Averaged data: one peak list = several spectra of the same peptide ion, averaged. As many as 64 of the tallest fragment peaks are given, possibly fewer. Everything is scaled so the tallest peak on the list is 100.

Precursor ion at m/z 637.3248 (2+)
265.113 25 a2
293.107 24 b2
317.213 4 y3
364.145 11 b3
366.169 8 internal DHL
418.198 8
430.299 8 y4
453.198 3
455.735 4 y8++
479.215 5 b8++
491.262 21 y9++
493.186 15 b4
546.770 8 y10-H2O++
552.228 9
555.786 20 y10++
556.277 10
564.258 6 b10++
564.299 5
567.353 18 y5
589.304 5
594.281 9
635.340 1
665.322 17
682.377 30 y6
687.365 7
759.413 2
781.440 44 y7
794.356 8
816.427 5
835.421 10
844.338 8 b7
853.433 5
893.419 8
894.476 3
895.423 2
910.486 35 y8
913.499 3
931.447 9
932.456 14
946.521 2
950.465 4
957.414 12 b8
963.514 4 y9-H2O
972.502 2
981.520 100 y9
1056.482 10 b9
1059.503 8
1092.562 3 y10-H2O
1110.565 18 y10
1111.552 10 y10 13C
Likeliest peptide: YEAEVDHLVAK
Posterior probability: 0.99
Mods: none | Monoisotopic mass: 1272.6350 Da | Intensity explained: 74% | Order taken from the database: none

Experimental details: The sample comes from Zea mays. The experiment used CID for fragmentation.